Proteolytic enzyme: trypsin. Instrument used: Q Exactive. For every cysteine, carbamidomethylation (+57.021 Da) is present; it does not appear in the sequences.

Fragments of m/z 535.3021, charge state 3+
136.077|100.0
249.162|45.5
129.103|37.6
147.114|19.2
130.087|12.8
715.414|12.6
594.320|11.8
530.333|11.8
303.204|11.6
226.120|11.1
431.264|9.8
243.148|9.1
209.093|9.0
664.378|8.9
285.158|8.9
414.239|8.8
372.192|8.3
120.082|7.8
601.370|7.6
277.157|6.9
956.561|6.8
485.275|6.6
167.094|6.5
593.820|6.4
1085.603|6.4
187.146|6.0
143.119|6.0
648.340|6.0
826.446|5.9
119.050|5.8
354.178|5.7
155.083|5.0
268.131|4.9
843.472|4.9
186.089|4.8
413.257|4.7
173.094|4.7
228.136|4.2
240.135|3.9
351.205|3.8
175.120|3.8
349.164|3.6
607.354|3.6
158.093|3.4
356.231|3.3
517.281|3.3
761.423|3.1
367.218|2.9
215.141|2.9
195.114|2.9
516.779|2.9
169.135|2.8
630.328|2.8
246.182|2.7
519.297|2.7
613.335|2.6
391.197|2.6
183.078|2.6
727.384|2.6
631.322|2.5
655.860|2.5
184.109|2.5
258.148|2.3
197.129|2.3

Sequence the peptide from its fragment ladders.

At charge 3+, a precursor m/z of 535.3021 gives a neutral mass of 1602.884 Da.

y ladder, starting at 19.018 for water plus a proton, read from the C-terminus:
y1 147.114: +128.096 = K
y2 246.182: +99.068 = V
y3 303.204: +57.022 = G
y4 431.264: +128.060 = Q
y5 530.333: +99.069 = V
y6 601.370: +71.037 = A
y7 715.414: +114.044 = N
y8 843.472: +128.058 = Q
y9 956.561: +113.089 = L/I
y10 1085.603: +129.042 = E
Subtracting the last y ion from MH+: 518.29 = an open gap

b series | from N-terminus | start H+ (1.007):
b2 277.157: +276.150 = a gap consistent with L/I + Y
b3 391.197: +114.040 = N
b4 519.297: +128.100 = K
b5 648.340: +129.043 = E
b6 761.423: +113.083 = L/I

Partial sequence: <gap 276.150>NKELQNAVQGVK. L is written for L/I.

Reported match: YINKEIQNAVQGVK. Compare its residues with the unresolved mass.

276.150 Da is YI, whose residues add up to 276.147.
Total: 1602.873 Da calculated, 1602.884 Da from the precursor.

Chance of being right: 0.99
Peaks accounted for: 147.114 [y(1)] | 246.182 [y(2)] | 303.204 [y(3)] | 431.264 [y(4)] | 530.333 [y(5)] | 601.370 [y(6)] | 715.414 [y(7)] | 843.472 [y(8)] | 956.561 [y(9)] | 1085.603 [y(10)] | 607.354 [y(11)^2] | 664.378 [y(12)^2] | 277.157 [b(2)] | 391.197 [b(3)] | 519.297 [b(4)] | 648.340 [b(5)] | 761.423 [b(6)] | 129.103 [y(1)-H2O] | 130.087 [y(1)-NH3] | 414.239 [y(4)-NH3] | 826.446 [y(8)-NH3] | 655.860 [y(12)-NH3^2] | 630.328 [b(5)-H2O] | 249.162 [a(2)] | 158.093 [NA-CO internal] | 186.089 [NA internal] | 228.136 [IN internal] | 240.135 [KE-H2O internal] | 243.148 [NK internal] | 258.148 [KE internal] | 285.158 [NAV internal] | 354.178 [NKE-H2O internal] | 356.231 [INK internal] | 372.192 [NKE internal] | 485.275 [INKE internal] | 136.077 [imm. Y]